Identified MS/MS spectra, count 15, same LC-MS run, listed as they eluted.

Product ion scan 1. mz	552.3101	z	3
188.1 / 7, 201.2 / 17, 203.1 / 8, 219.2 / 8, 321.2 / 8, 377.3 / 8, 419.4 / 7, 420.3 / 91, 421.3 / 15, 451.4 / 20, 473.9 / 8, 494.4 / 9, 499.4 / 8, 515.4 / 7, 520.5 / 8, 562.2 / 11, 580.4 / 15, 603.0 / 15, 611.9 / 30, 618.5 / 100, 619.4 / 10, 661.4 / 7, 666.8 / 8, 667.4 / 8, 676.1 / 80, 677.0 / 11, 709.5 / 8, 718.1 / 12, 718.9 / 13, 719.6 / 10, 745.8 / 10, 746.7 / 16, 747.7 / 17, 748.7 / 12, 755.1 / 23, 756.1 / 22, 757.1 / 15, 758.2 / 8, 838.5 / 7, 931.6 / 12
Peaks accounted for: y1 (451.4), y2 (580.4), y3 (709.5), y4 (838.5), y6++ (562.2), y7++ (618.5), b1 (420.3), b3 (661.4), b5++ (473.9), b7++ (603.0), b2-H2O (515.4), b1 13C (421.3)
Assignment: [iTRAQ8plex]-DIQREEEK[iTRAQ8plex] [99%]
Order not fixed by the main ion series: none

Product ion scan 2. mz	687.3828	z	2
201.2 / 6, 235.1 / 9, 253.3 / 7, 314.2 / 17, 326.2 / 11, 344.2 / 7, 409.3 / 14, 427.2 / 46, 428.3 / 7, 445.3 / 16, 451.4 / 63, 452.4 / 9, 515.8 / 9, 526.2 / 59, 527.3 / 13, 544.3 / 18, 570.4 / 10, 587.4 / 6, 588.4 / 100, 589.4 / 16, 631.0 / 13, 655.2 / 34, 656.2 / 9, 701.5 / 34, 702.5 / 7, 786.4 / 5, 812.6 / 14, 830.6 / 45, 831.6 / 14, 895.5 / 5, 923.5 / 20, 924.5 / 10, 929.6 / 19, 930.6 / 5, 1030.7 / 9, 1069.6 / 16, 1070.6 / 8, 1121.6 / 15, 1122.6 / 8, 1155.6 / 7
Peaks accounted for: y1 (451.4), y2 (588.4), y3 (701.5), y4 (830.6), y5 (929.6), y6 (1030.7), y6++ (515.8), y8++ (631.0), b3 (344.2), b4 (445.3), b5 (544.3), b7 (786.4), b8 (923.5), y2-H2O (570.4), y4-H2O (812.6), b3-H2O (326.2), b4-H2O (427.2), b5-H2O (526.2), a8 (895.5), y1 13C (452.4), b5-H2O 13C (527.3), y2 13C (589.4), y3 13C (702.5), y4 13C (831.6), b8 13C (924.5), y5 13C (930.6)
Assignment: [Acetyl]-ATETVELHK[iTRAQ8plex] [99%]
Order not fixed by the main ion series: T2-E3

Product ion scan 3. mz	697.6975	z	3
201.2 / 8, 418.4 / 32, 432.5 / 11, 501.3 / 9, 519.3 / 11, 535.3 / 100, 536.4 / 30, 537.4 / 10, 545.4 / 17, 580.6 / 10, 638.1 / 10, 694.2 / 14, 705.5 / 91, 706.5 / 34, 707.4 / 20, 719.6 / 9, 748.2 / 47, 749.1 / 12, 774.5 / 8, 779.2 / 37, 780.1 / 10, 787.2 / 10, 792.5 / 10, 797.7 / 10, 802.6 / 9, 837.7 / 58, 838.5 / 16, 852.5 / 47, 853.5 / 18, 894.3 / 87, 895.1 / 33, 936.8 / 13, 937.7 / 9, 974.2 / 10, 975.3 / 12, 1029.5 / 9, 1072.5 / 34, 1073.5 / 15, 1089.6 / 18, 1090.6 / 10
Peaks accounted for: y4 (535.3), y7++ (432.5), y9 (1089.6), y9++ (545.4), y12++ (694.2), y14++ (787.2), y15++ (837.7), b1 (418.4), b2 (519.3), b4 (705.5), b5 (792.5), b12++ (779.2), b5-H2O (774.5), b2-H2O or y13+++ (501.3), y4 13C (536.4), b4 13C (706.5), y9 13C (1090.6)
Assignment: [iTRAQ8plex]-LTADSPIPERGDLSC[Carbamidomethyl]R [99%]
Order not fixed by the main ion series: A3-D4, P6-I7, P8-E9, R10-D12, L13-R16

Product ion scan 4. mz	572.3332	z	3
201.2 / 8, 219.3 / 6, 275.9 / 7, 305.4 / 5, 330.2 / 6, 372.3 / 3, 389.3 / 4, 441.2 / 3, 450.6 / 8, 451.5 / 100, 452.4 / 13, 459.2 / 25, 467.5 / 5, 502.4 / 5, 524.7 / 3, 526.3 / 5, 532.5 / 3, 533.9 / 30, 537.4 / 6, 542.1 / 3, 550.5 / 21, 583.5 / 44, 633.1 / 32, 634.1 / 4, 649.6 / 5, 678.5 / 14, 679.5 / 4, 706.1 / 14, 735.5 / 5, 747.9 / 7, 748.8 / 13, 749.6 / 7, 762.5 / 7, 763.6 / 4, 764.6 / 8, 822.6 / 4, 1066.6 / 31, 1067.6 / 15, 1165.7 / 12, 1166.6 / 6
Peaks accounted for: y1 (451.5), y2 (550.5), y2++ (275.9), y3 (649.6), y4 (764.6), b3 (678.5), b4 (735.5), b5 (822.6), b7 (1066.6), b7++ (533.9), b8 (1165.7), b8++ (583.5), b9++ (633.1), y2-H2O (532.5), b6-H2O++ (467.5), a2 (537.4), y1 13C (452.4), b3 13C (679.5), b7 13C (1067.6), b8 13C (1166.6)
Assignment: [iTRAQ8plex]-PYLGSEDVVK[iTRAQ8plex] [99%]
Order not fixed by the main ion series: P1-L3

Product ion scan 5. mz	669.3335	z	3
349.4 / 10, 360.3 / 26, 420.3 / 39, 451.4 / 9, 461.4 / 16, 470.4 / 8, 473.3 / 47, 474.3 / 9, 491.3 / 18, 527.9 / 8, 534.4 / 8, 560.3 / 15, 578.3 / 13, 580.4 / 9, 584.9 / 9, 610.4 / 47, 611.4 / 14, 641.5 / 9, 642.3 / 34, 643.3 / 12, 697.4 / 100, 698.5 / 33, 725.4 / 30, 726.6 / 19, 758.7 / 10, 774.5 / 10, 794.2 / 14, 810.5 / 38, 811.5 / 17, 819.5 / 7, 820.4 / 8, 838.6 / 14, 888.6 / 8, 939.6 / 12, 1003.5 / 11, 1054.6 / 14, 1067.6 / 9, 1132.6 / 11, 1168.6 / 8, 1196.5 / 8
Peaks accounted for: y3 (360.3), y4 (473.3), y5 (610.4), y6 (697.4), y6++ (349.4), y7 (810.5), y8 (939.6), y8++ (470.4), y9 (1054.6), y9++ (527.9), y10 (1168.6), y10++ (584.9), y11++ (641.5), y14++ (794.2), b1 (420.3), b2 (491.3), b3 (578.3), b4 (725.4), b5 (838.6), b7 (1067.6), b7++ (534.4), b8 (1196.5), y8-H2O++ (461.4), b3-H2O (560.3), b5-H2O (820.4), y13++ or b11-H2O++ (758.7), y4 13C (474.3), y5 13C (611.4), y6 13C (698.5), y7 13C (811.5)
Assignment: [iTRAQ8plex]-DASM[Oxidation]LNDELSHINAR [99%]
Order not fixed by the main ion series: N13-R15

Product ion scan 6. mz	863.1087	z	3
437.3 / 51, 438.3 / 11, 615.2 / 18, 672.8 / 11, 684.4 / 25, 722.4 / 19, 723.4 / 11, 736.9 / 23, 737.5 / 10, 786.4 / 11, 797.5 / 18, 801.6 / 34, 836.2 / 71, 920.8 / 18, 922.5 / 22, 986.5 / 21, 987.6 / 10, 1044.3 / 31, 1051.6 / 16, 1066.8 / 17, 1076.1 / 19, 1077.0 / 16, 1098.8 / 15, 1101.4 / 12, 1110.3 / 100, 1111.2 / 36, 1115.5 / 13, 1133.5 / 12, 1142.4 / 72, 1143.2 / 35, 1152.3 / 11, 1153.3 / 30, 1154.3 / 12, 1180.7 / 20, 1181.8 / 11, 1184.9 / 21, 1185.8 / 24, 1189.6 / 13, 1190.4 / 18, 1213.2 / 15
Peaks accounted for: y3 (437.3), y6 (786.4), y8 (986.5), y9 (1115.5), y15++ (1098.8), b3 (684.4), b4 (797.5), b7++ (736.9), b8++ (801.6), b13++ (1076.1), b9-H2O++ (836.2), y3 13C (438.3), y8 13C (987.6)
Assignment: [iTRAQ8plex]-SYELK[iTRAQ8plex]NEESLSM[Oxidation]DYVR [99%]
Order not fixed by the main ion series: Y2-E3, K5-E7, S9-L10, S11-D13, Y14-R16

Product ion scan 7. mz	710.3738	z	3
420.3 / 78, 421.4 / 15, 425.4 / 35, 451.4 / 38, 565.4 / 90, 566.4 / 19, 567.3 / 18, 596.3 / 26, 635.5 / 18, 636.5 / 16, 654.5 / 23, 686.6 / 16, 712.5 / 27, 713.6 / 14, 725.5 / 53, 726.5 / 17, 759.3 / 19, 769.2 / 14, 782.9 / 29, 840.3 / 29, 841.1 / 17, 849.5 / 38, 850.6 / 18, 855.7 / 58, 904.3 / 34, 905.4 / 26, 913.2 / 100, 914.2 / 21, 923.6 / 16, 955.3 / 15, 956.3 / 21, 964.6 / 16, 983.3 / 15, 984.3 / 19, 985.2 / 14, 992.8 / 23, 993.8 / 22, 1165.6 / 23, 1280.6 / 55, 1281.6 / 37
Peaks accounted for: y1 (451.4), y2 (565.4), y3 (712.5), y4 (849.5), y4++ (425.4), y5 (964.6), y12++ (855.7), b1 (420.3), b4 (725.5), b6 (923.6), b8 (1165.6), b9 (1280.6), b11++ (782.9), b12++ (840.3), b3 or y8++ (654.5), b1 13C (421.4), y2 13C (566.4), y3 13C (713.6), b4 13C (726.5), y4 13C (850.6), b9 13C (1281.6)
Assignment: [iTRAQ8plex]-DFSAPTLEDHFNK[iTRAQ8plex] [99%]
Order not fixed by the main ion series: F2-A4, P5-T6, L7-E8

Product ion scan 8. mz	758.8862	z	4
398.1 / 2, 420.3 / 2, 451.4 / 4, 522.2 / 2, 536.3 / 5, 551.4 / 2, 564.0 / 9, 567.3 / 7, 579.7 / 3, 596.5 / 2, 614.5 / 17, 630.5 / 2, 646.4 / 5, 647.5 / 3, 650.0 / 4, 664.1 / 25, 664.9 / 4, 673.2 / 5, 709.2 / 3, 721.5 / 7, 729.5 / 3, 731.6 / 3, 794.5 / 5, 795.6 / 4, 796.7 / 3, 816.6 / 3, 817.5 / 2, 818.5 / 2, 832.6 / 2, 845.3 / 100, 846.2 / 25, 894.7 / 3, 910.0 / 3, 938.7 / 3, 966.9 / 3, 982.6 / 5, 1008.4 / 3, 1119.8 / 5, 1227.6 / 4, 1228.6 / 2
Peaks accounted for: y16++ (845.3), y16+++ (564.0), y17++ (894.7), b1 (420.3), b2 (567.3), b4 (721.5), b3-H2O (646.4), b10-H2O (1227.6), y5-NH3 or b10-H2O++ (614.5), b11-H2O++ or b3 (664.1), b10-H2O 13C (1228.6)
Assignment: [iTRAQ8plex]-DFPGPPGEGSVPGPGVVSYTTVQDGRR [90%]
Order not fixed by the main ion series: P3-G4, P5-S10, P12-R27

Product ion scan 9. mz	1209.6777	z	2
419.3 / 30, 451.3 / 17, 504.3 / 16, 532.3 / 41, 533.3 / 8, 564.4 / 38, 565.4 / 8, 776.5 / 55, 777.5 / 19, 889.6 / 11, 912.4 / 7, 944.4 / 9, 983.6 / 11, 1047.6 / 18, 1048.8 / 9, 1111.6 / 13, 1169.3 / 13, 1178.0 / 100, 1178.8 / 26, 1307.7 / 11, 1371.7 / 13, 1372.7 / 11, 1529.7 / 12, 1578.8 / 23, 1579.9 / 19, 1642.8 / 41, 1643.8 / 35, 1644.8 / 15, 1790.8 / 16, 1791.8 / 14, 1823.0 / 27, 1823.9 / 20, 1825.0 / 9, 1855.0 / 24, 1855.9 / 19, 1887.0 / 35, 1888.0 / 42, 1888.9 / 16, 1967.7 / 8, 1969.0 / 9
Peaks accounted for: y1 (451.3), y2 (564.4), y4 (776.5), y5 (889.6), y7 (1047.6), y9 (1307.7), y14 (1887.0), y14++ (944.4), b1 (419.3), b2 (532.3), b6 (983.6), b7 (1111.6), b9 (1371.7), b11 (1529.7), b12 (1642.8), b14 (1855.0), a2 (504.3), b2 13C (533.3), y2 13C (565.4), y4 13C (777.5), y7 13C (1048.8), b9 13C (1372.7), b12 13C (1643.8), b14 13C (1855.9), y14 13C (1888.0)
Assignment: [iTRAQ8plex]-NLPPQEQM[Oxidation]ISALPDIK[iTRAQ8plex] [99%]
Order not fixed by the main ion series: P3-E6, M8-I9, S10-A11, P13-D14

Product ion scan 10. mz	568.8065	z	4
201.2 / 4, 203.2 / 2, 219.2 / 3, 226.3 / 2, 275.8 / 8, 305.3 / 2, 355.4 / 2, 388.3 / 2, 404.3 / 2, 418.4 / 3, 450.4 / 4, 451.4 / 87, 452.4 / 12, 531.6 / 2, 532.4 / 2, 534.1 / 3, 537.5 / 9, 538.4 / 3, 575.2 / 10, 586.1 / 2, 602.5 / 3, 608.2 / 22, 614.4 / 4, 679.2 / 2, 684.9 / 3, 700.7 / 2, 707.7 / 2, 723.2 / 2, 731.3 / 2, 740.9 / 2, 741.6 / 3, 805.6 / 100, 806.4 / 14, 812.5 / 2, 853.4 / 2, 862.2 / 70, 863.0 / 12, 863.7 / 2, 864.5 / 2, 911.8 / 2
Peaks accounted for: y1 (451.4), y2++ (275.8), b1 (418.4), b10++ (805.6), b11++ (862.2), b12++ (911.8), y2-H2O (532.4), y1 13C (452.4)
Assignment: [iTRAQ8plex]-LQYFEDHENEIVK[iTRAQ8plex] [99%]
Order not fixed by the main ion series: Q2-E10

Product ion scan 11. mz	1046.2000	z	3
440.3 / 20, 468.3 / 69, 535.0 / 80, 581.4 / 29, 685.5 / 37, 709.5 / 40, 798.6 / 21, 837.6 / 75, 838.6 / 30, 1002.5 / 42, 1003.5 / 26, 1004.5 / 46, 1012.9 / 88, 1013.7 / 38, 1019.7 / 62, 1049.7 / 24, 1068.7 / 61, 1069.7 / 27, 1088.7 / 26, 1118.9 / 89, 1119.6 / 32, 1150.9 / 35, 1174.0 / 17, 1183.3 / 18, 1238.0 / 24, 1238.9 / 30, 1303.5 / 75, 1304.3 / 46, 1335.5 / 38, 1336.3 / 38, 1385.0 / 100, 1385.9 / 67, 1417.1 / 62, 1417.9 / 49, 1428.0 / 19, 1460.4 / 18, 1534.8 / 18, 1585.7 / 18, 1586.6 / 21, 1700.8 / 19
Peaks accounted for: y6 (685.5), y7 (798.6), y9 (1068.7), y20++ (1150.9), y23++ (1335.5), b1 (468.3), b2 (581.4), b3 (709.5), b4 (837.6), b6 (1049.7), b10 (1534.8), y14-NH3 (1585.7), a1 (440.3), y14+++ or y9++ (535.0), b4 13C (838.6), y9 13C (1069.7), y14-NH3 13C (1586.6)
Assignment: [iTRAQ8plex]-YLQQPDC[Carbamidomethyl]LLVGTNM[Oxidation]DNRLPLENGR [90%]
Order not fixed by the main ion series: P5-D6, C7-V10, G11-D15, N16-R17, P19-R24

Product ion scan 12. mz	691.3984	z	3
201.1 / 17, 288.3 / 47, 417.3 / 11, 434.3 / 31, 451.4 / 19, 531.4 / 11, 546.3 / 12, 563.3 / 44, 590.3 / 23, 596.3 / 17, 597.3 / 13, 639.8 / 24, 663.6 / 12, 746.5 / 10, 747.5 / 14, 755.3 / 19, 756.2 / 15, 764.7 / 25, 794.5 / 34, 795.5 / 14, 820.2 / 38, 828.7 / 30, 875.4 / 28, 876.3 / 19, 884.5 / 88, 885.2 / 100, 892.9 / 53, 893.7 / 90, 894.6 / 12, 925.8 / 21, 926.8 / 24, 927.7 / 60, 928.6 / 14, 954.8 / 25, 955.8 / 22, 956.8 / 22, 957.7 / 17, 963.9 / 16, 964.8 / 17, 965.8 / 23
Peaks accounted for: y2 (288.3), y3 (417.3), y4 (546.3), y6 (794.5), y8++ (663.6), y11++ (820.2), b1 (434.3), b2 (563.3), b4 (747.5), b6++ (639.8), b9++ (828.7), b10++ (892.9), y10-H2O++ (746.5), y6 13C (795.5)
Assignment: [iTRAQ8plex]-EEIAK[iTRAQ8plex]VTFEELR [99%]
Order not fixed by the main ion series: I3-A4, K5-V6, T7-F8, L11-R12

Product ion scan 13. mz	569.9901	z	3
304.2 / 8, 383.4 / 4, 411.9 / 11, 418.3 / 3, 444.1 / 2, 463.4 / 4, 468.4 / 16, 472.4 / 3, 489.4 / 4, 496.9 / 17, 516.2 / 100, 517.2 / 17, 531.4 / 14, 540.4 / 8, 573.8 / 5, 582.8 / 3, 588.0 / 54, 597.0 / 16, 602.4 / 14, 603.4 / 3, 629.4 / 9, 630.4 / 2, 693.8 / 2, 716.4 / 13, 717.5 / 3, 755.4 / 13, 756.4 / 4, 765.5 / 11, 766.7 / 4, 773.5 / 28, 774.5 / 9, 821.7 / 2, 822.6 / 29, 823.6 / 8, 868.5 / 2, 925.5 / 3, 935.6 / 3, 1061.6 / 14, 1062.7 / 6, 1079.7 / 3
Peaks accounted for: y2 (304.2), y4 (516.2), y5 (629.4), y6 (716.4), y7 (773.5), y8++ (444.1), b1 (418.3), b2 (489.4), b3 (602.4), b4 (765.5), b5 (822.6), b5++ (411.9), b6 (935.6), b6++ (468.4), b7++ (496.9), b8 (1079.7), b8++ (540.4), b9++ (597.0), y7-H2O (755.4), y8-H2O (868.5), y9-H2O (925.5), y9-H2O++ (463.4), b8-H2O (1061.6), b8-H2O++ (531.4), b9-H2O++ (588.0), y4 13C (517.2), b3 13C (603.4), y5 13C (630.4), y6 13C (717.5), b4 13C (766.7), y7 13C (774.5), b5 13C (823.6), b8-H2O 13C (1062.7)
Assignment: [iTRAQ8plex]-LALYGLGSIPDER [99%]
Order not fixed by the main ion series: P10-D11, E12-R13

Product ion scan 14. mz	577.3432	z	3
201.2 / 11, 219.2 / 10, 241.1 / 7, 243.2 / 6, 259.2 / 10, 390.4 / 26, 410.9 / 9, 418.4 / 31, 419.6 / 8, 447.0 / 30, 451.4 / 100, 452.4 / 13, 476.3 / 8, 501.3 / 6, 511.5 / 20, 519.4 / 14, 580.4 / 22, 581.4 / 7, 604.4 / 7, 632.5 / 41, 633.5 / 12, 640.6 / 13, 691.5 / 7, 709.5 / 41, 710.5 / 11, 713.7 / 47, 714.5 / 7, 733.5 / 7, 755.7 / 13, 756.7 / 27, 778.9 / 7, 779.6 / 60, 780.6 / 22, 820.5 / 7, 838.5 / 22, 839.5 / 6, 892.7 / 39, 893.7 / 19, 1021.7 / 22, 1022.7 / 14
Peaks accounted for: y1 (451.4), y2 (580.4), y3 (709.5), y4 (838.5), y5++ (476.3), b1 (418.4), b2 (519.4), b3 (632.5), b4 (779.6), b5 (892.7), b5++ (447.0), b6 (1021.7), b6++ (511.5), b8++ (640.6), y3-H2O (691.5), y4-H2O (820.5), y4-H2O++ (410.9), b2-H2O (501.3), a3 (604.4), a1 or b4++ (390.4), b1 13C (419.6), y1 13C (452.4), y2 13C (581.4), b3 13C (633.5), y3 13C (710.5), b4 13C (780.6), y4 13C (839.5), b5 13C (893.7), b6 13C (1022.7)
Assignment: [iTRAQ8plex]-ITLFLEEEK[iTRAQ8plex] [99%]
Order not fixed by the main ion series: none

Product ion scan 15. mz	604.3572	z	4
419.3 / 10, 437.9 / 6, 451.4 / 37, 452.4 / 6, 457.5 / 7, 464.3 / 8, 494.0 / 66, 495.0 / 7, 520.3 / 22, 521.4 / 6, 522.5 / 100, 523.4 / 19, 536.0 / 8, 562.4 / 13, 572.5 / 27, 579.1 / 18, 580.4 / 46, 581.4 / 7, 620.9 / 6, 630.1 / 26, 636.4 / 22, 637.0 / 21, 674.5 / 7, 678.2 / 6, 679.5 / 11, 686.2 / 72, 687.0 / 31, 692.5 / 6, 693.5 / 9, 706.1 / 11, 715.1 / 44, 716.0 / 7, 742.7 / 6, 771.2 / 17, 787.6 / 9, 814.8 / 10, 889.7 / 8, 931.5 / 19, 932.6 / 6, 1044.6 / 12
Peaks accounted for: y1 (451.4), y2 (580.4), y3 (679.5), y5 (889.7), y6++ (494.0), y7++ (522.5), y8++ (579.1), y9++ (636.4), y10++ (686.2), y11++ (742.7), y12++ (771.2), y13++ (814.8), b1 (419.3), b2 (520.3), b4 (674.5), b5 (787.6), b7 (931.5), b8 (1044.6), b9++ (572.5), b10++ (630.1), b12++ (715.1), y2-H2O (562.4), b10-H2O++ (620.9), b12-H2O++ (706.1), y1 13C (452.4), b2 13C (521.4), y2 13C (581.4), b7 13C (932.6)
Assignment: [iTRAQ8plex]-NTPGLSGLVDLGPPLVEK[iTRAQ8plex] [99%]
Order not fixed by the main ion series: P3-G4, P14-L15

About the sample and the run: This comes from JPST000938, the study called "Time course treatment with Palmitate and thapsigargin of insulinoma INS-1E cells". Sample source (organism): Rattus rattus. Conditions of this sample: material: INS-1E insulinoma cells; strain: INS-1E. Enzyme: trypsin. Peptides were fragmented with CID and the spectra were recorded on LTQ Orbitrap Velos. Fragment masses are of low resolution, good to about 0.5 m/z.